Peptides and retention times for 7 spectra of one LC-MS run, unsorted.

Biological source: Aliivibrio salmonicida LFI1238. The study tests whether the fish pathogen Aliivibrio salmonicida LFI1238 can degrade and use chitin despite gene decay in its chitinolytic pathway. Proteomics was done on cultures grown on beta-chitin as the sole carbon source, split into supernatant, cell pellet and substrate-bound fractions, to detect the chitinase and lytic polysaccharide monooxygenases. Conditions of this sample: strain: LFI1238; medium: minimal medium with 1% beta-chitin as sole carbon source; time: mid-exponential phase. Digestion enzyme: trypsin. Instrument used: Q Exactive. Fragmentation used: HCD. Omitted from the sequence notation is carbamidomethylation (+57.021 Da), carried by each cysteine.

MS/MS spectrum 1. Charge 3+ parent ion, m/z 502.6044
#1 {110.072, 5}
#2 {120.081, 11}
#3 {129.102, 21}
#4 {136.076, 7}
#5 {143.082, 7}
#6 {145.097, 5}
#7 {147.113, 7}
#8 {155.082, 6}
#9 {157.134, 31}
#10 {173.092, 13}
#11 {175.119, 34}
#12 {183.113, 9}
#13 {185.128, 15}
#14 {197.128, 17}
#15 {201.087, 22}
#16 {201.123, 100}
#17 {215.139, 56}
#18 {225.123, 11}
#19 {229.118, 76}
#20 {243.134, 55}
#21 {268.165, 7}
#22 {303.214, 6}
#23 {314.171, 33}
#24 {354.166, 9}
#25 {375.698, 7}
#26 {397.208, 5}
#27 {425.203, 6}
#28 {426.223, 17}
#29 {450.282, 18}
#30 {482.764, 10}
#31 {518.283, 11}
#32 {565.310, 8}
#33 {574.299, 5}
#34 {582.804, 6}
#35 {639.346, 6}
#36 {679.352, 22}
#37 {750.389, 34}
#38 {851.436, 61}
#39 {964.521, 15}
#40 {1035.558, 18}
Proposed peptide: VELEALTANDFKR
Estimated confidence: 99%
Labelled peaks:
#1 {110.072, 5} <?>
#2 {120.081, 11} <imm. F>
#3 {129.102, 21} <?>
#4 {136.076, 7} <?>
#5 {143.082, 7} <?>
#6 {145.097, 5} <TA-28 internal>
#7 {147.113, 7} <?>
#8 {155.082, 6} <TA-18 internal>
#9 {157.134, 31} <AL-28 internal>
#10 {173.092, 13} <TA internal>
#11 {175.119, 34} <y(1)>
#12 {183.113, 9} <?>
#13 {185.128, 15} <AL internal>
#14 {197.128, 17} <LT-18 internal>
#15 {201.087, 22} <EA internal>
#16 {201.123, 100} <a(2)>
#17 {215.139, 56} <LT internal>
#18 {225.123, 11} <EL-18 internal>
#19 {229.118, 76} <b(2)>
#20 {243.134, 55} <EL internal>
#21 {268.165, 7} <?>
#22 {303.214, 6} <y(2)>
#23 {314.171, 33} <LEA internal>
#24 {354.166, 9} <?>
#25 {375.698, 7} <y(6)^2>
#26 {397.208, 5} <?>
#27 {425.203, 6} <?>
#28 {426.223, 17} <y(7)^2>
#29 {450.282, 18} <y(3)>
#30 {482.764, 10} <y(8)^2>
#31 {518.283, 11} <y(9)^2>
#32 {565.310, 8} <y(4)>
#33 {574.299, 5} <?>
#34 {582.804, 6} <y(10)^2>
#35 {639.346, 6} <y(11)^2>
#36 {679.352, 22} <y(5)>
#37 {750.389, 34} <y(6)>
#38 {851.436, 61} <y(7)>
#39 {964.521, 15} <y(8)>
#40 {1035.558, 18} <y(9)>
Recorded at 28.8 min

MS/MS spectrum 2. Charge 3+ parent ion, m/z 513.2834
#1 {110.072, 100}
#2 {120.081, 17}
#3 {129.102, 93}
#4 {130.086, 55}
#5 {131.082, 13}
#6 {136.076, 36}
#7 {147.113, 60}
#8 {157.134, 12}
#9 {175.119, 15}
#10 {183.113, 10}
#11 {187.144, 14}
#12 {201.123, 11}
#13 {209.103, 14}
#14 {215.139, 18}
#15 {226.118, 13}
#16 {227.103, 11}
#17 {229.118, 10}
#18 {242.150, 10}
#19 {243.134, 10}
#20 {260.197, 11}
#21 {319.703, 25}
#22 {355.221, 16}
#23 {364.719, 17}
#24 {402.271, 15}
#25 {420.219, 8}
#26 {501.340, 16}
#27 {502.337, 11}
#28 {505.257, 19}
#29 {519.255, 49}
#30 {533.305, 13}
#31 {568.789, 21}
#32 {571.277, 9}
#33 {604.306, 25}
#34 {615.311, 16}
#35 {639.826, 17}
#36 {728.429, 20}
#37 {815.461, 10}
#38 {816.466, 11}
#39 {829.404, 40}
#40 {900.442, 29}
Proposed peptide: ITREDVDAHVAALK
Estimated confidence: 99%
Labelled peaks:
#1 {110.072, 100} <imm. H>
#2 {120.081, 17} <?>
#3 {129.102, 93} <y(1)-18>
#4 {130.086, 55} <y(1)-17>
#5 {131.082, 13} <?>
#6 {136.076, 36} <?>
#7 {147.113, 60} <y(1)>
#8 {157.134, 12} <?>
#9 {175.119, 15} <?>
#10 {183.113, 10} <?>
#11 {187.144, 14} <a(2)>
#12 {201.123, 11} <?>
#13 {209.103, 14} <AH internal>
#14 {215.139, 18} <b(2)>
#15 {226.118, 13} <?>
#16 {227.103, 11} <?>
#17 {229.118, 10} <?>
#18 {242.150, 10} <VAA internal>
#19 {243.134, 10} <?>
#20 {260.197, 11} <y(2)>
#21 {319.703, 25} <y(6)^2>
#22 {355.221, 16} <y(7)^2>
#23 {364.719, 17} <?>
#24 {402.271, 15} <y(4)>
#25 {420.219, 8} <?>
#26 {501.340, 16} <y(5)>
#27 {502.337, 11} <?>
#28 {505.257, 19} <?>
#29 {519.255, 49} <b(9)^2>
#30 {533.305, 13} <?>
#31 {568.789, 21} <b(10)^2>
#32 {571.277, 9} <?>
#33 {604.306, 25} <b(11)^2>
#34 {615.311, 16} <b(5)>
#35 {639.826, 17} <b(12)^2>
#36 {728.429, 20} <?>
#37 {815.461, 10} <?>
#38 {816.466, 11} <?>
#39 {829.404, 40} <b(7)>
#40 {900.442, 29} <b(8)>
Recorded at 18.7 min

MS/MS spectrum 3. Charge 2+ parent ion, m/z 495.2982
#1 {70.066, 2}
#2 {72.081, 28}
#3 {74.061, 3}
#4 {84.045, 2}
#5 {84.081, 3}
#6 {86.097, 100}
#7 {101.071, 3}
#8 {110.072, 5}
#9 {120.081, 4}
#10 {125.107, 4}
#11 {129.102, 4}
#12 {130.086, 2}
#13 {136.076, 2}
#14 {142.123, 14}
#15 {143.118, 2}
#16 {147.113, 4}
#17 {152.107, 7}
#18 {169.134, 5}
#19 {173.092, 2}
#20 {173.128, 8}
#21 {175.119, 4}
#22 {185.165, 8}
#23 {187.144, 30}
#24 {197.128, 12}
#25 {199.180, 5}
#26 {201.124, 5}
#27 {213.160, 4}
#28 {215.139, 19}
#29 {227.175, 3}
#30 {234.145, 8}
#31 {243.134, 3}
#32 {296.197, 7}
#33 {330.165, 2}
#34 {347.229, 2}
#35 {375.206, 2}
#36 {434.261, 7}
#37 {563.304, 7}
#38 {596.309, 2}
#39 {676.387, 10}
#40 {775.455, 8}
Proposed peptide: LTVLESLSK
Estimated confidence: 99%
Labelled peaks:
#1 {70.066, 2} <?>
#2 {72.081, 28} <imm. V>
#3 {74.061, 3} <imm. T>
#4 {84.045, 2} <imm. E-18>
#5 {84.081, 3} <imm. K-17>
#6 {86.097, 100} <imm. L/I>
#7 {101.071, 3} <?>
#8 {110.072, 5} <?>
#9 {120.081, 4} <?>
#10 {125.107, 4} <?>
#11 {129.102, 4} <y(1)-18>
#12 {130.086, 2} <y(1)-17>
#13 {136.076, 2} <?>
#14 {142.123, 14} <?>
#15 {143.118, 2} <?>
#16 {147.113, 4} <y(1)>
#17 {152.107, 7} <?>
#18 {169.134, 5} <?>
#19 {173.092, 2} <?>
#20 {173.128, 8} <TV-28 internal>
#21 {175.119, 4} <?>
#22 {185.165, 8} <VL-28 internal>
#23 {187.144, 30} <a(2)>
#24 {197.128, 12} <b(2)-18>
#25 {199.180, 5} <?>
#26 {201.124, 5} <TV internal>
#27 {213.160, 4} <VL internal>
#28 {215.139, 19} <b(2)>
#29 {227.175, 3} <?>
#30 {234.145, 8} <y(2)>
#31 {243.134, 3} <LE internal>
#32 {296.197, 7} <b(3)-18>
#33 {330.165, 2} <LES internal>
#34 {347.229, 2} <y(3)>
#35 {375.206, 2} <?>
#36 {434.261, 7} <y(4)>
#37 {563.304, 7} <y(5)>
#38 {596.309, 2} <?>
#39 {676.387, 10} <y(6)>
#40 {775.455, 8} <y(7)>
Recorded at 30.4 min

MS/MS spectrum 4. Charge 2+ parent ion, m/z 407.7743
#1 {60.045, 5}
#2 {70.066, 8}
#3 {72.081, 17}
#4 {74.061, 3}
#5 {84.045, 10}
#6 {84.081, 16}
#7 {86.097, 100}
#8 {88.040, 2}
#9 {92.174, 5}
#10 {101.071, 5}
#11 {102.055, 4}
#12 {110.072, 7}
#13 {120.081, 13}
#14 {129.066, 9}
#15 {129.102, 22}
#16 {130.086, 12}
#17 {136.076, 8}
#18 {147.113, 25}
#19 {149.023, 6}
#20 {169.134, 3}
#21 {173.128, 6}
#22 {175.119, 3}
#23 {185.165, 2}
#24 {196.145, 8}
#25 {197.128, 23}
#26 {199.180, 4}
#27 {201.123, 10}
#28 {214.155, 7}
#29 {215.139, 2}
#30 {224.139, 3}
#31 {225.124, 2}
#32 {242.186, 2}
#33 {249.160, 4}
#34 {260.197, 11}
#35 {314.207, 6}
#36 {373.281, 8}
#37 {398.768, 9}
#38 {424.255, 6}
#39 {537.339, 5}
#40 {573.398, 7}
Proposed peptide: QISLLLK
Estimated confidence: 99%
Labelled peaks:
#1 {60.045, 5} <imm. S>
#2 {70.066, 8} <?>
#3 {72.081, 17} <?>
#4 {74.061, 3} <?>
#5 {84.045, 10} <imm. Q-17>
#6 {84.081, 16} <imm. K-17>
#7 {86.097, 100} <imm. L/I>
#8 {88.040, 2} <?>
#9 {92.174, 5} <?>
#10 {101.071, 5} <a(1)>
#11 {102.055, 4} <?>
#12 {110.072, 7} <?>
#13 {120.081, 13} <?>
#14 {129.066, 9} <?>
#15 {129.102, 22} <y(1)-18>
#16 {130.086, 12} <y(1)-17>
#17 {136.076, 8} <?>
#18 {147.113, 25} <y(1)>
#19 {149.023, 6} <?>
#20 {169.134, 3} <?>
#21 {173.128, 6} <IS-28 internal>
#22 {175.119, 3} <?>
#23 {185.165, 2} <?>
#24 {196.145, 8} <?>
#25 {197.128, 23} <?>
#26 {199.180, 4} <?>
#27 {201.123, 10} <IS internal>
#28 {214.155, 7} <a(2)>
#29 {215.139, 2} <?>
#30 {224.139, 3} <b(2)-18>
#31 {225.124, 2} <b(2)-17>
#32 {242.186, 2} <y(2)-18>
#33 {249.160, 4} <?>
#34 {260.197, 11} <y(2)>
#35 {314.207, 6} <ISL internal>
#36 {373.281, 8} <y(3)>
#37 {398.768, 9} <p-18^2>
#38 {424.255, 6} <b(4)-18>
#39 {537.339, 5} <b(5)-18>
#40 {573.398, 7} <y(5)>
Recorded at 31.4 min

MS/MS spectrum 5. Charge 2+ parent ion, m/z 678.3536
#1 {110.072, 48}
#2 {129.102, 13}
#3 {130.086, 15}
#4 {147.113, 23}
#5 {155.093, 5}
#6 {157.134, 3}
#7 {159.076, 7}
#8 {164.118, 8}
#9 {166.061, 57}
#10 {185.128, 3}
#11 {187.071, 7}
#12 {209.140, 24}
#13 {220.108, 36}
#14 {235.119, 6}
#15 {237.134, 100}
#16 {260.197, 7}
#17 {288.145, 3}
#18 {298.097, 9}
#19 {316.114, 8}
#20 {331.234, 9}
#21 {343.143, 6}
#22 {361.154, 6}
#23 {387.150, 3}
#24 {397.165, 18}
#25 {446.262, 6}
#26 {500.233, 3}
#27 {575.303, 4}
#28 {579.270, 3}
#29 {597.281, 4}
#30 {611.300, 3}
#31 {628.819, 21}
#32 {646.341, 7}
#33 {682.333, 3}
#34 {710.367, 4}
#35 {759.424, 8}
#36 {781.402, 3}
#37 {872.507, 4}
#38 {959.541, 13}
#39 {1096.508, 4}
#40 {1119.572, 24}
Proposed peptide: VHCSILAEDAIK
Estimated confidence: 99%
Labelled peaks:
#1 {110.072, 48} <imm. H>
#2 {129.102, 13} <y(1)-18>
#3 {130.086, 15} <y(1)-17>
#4 {147.113, 23} <y(1)>
#5 {155.093, 5} <?>
#6 {157.134, 3} <LA-28 internal>
#7 {159.076, 7} <DA-28 internal>
#8 {164.118, 8} <?>
#9 {166.061, 57} <?>
#10 {185.128, 3} <LA internal>
#11 {187.071, 7} <DA internal>
#12 {209.140, 24} <a(2)>
#13 {220.108, 36} <?>
#14 {235.119, 6} <?>
#15 {237.134, 100} <b(2)>
#16 {260.197, 7} <y(2)>
#17 {288.145, 3} <?>
#18 {298.097, 9} <HC internal>
#19 {316.114, 8} <AED internal>
#20 {331.234, 9} <y(3)>
#21 {343.143, 6} <CSI-18 internal>
#22 {361.154, 6} <CSI internal>
#23 {387.150, 3} <AEDA internal>
#24 {397.165, 18} <b(3)>
#25 {446.262, 6} <y(4)>
#26 {500.233, 3} <?>
#27 {575.303, 4} <y(5)>
#28 {579.270, 3} <b(5)-18>
#29 {597.281, 4} <b(5)>
#30 {611.300, 3} <?>
#31 {628.819, 21} <y(11)^2>
#32 {646.341, 7} <y(6)>
#33 {682.333, 3} <?>
#34 {710.367, 4} <b(6)>
#35 {759.424, 8} <y(7)>
#36 {781.402, 3} <b(7)>
#37 {872.507, 4} <y(8)>
#38 {959.541, 13} <y(9)>
#39 {1096.508, 4} <b(10)>
#40 {1119.572, 24} <y(10)>
Recorded at 20.4 min

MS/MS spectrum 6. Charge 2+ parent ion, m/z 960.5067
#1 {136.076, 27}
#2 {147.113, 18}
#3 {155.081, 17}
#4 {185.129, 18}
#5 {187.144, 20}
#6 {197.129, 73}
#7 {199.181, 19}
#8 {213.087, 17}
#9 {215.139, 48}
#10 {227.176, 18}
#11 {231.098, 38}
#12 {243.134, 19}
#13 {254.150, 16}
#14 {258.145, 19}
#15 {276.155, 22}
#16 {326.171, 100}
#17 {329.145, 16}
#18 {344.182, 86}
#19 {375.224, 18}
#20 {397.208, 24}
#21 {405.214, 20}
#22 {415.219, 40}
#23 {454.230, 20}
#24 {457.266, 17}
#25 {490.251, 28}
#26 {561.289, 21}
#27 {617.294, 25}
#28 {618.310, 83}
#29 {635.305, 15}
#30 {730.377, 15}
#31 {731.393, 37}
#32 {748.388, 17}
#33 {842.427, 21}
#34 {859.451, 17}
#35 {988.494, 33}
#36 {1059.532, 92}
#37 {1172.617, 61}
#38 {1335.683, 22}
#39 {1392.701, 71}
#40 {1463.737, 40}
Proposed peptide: ITELAGYIAEQIGADVEK
Estimated confidence: 99%
Labelled peaks:
#1 {136.076, 27} <imm. Y>
#2 {147.113, 18} <y(1)>
#3 {155.081, 17} <?>
#4 {185.129, 18} <LA internal>
#5 {187.144, 20} <a(2)>
#6 {197.129, 73} <b(2)-18>
#7 {199.181, 19} <?>
#8 {213.087, 17} <TE-18 internal>
#9 {215.139, 48} <b(2)>
#10 {227.176, 18} <?>
#11 {231.098, 38} <TE internal>
#12 {243.134, 19} <EL internal>
#13 {254.150, 16} <?>
#14 {258.145, 19} <y(2)-18>
#15 {276.155, 22} <y(2)>
#16 {326.171, 100} <b(3)-18>
#17 {329.145, 16} <AEQ internal>
#18 {344.182, 86} <b(3)>
#19 {375.224, 18} <y(3)>
#20 {397.208, 24} <?>
#21 {405.214, 20} <LAGY internal>
#22 {415.219, 40} <TELA internal>
#23 {454.230, 20} <?>
#24 {457.266, 17} <b(4)>
#25 {490.251, 28} <y(4)>
#26 {561.289, 21} <y(5)>
#27 {617.294, 25} <?>
#28 {618.310, 83} <y(6)>
#29 {635.305, 15} <?>
#30 {730.377, 15} <b(7)-18>
#31 {731.393, 37} <y(7)>
#32 {748.388, 17} <b(7)>
#33 {842.427, 21} <y(8)-17>
#34 {859.451, 17} <y(8)>
#35 {988.494, 33} <y(9)>
#36 {1059.532, 92} <y(10)>
#37 {1172.617, 61} <y(11)>
#38 {1335.683, 22} <y(12)>
#39 {1392.701, 71} <y(13)>
#40 {1463.737, 40} <y(14)>
Recorded at 54.3 min

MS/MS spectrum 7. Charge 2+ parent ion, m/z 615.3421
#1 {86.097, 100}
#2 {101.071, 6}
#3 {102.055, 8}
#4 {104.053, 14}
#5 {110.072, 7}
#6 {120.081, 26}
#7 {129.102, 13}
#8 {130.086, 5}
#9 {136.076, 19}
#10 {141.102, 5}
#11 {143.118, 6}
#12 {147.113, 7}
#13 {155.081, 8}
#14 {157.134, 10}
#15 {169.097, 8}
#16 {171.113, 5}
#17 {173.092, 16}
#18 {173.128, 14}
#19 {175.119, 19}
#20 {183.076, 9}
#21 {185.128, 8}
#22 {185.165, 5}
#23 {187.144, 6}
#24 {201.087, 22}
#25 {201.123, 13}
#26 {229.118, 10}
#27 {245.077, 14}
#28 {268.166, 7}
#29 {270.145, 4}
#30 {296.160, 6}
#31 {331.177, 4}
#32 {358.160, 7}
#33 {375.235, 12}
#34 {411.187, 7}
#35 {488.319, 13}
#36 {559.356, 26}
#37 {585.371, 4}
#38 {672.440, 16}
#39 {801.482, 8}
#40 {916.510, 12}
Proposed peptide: EALDELALSIR
Estimated confidence: 99%
Labelled peaks:
#1 {86.097, 100} <imm. L/I>
#2 {101.071, 6} <?>
#3 {102.055, 8} <a(1)>
#4 {104.053, 14} <?>
#5 {110.072, 7} <?>
#6 {120.081, 26} <?>
#7 {129.102, 13} <?>
#8 {130.086, 5} <?>
#9 {136.076, 19} <?>
#10 {141.102, 5} <?>
#11 {143.118, 6} <?>
#12 {147.113, 7} <?>
#13 {155.081, 8} <?>
#14 {157.134, 10} <AL-28 internal>
#15 {169.097, 8} <?>
#16 {171.113, 5} <?>
#17 {173.092, 16} <a(2)>
#18 {173.128, 14} <LS-28 internal>
#19 {175.119, 19} <y(1)>
#20 {183.076, 9} <b(2)-18>
#21 {185.128, 8} <AL internal>
#22 {185.165, 5} <?>
#23 {187.144, 6} <?>
#24 {201.087, 22} <b(2)>
#25 {201.123, 13} <LS internal>
#26 {229.118, 10} <LD internal>
#27 {245.077, 14} <DE internal>
#28 {268.166, 7} <?>
#29 {270.145, 4} <?>
#30 {296.160, 6} <b(3)-18>
#31 {331.177, 4} <?>
#32 {358.160, 7} <LDE internal>
#33 {375.235, 12} <y(3)>
#34 {411.187, 7} <b(4)-18>
#35 {488.319, 13} <y(4)>
#36 {559.356, 26} <y(5)>
#37 {585.371, 4} <?>
#38 {672.440, 16} <y(6)>
#39 {801.482, 8} <y(7)>
#40 {916.510, 12} <y(8)>
Recorded at 43.5 min